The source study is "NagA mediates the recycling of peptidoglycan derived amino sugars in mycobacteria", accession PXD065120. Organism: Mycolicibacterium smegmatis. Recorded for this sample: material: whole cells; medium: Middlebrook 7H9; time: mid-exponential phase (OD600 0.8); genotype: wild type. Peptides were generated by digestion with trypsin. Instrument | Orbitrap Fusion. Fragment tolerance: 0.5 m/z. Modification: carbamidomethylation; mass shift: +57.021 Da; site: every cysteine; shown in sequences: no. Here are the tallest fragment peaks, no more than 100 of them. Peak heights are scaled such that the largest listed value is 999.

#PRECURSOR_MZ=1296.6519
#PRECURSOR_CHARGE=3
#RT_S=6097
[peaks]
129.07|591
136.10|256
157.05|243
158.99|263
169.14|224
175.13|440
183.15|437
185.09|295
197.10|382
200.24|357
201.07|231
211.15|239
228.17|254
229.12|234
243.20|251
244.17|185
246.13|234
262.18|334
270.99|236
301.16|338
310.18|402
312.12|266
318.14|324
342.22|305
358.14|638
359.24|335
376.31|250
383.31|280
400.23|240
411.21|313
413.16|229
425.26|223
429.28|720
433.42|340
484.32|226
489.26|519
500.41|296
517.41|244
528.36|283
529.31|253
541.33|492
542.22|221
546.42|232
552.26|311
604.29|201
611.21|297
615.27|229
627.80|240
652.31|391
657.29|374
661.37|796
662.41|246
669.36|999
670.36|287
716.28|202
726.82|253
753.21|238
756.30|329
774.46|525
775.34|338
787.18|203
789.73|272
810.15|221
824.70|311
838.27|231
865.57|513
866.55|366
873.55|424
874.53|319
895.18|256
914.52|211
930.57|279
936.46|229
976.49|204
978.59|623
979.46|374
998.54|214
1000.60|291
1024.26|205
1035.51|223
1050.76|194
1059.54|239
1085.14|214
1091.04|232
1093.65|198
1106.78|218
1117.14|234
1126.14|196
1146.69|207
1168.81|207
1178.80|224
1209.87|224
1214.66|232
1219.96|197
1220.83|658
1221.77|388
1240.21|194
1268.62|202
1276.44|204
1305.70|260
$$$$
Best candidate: KAAQAAQPVILEPIM(+15.99)AVEVTTPEDYM(+15.99)GEVIGDLNSR
Conf.: 99%
Monoisotopic mass: 3886.9333 Da | Mass error: +0.2 ppm | Backbone bonds with an ion: 16 of 35 | Source protein: Elongation factor G (fusA, A4ZHU4) | Residues: 599-634 | Taxon: Mycolicibacterium smegmatis | Observed mass: 3886.934 Da | Order taken from the database: K1-A6, P8-V9, P13-M15, A16-M26, G27-E28
Fragment ions: immonium Y = 136.10, y1 = 175.13, b2-NH3 = 183.15, b2 or b4 2+ = 200.24, a3 = 243.20, y2 = 262.18, y3 = 376.31, b9 2+ = 433.42, y4 = 489.26, b6 = 541.33, b6 isotope = 542.22, b11 2+ = 546.42, y5 = 604.29, y6 = 661.37, y6 isotope = 662.41, b7 = 669.36, b7 isotope = 670.36, y7 = 774.46, y7 isotope = 775.34, b15 2+ = 789.73, b9 = 865.57, b9 isotope = 866.55, y8 = 873.55, b10 = 978.59, b10 isotope = 979.46, y10 = 1059.54, b12 = 1220.83, b12 isotope = 1221.77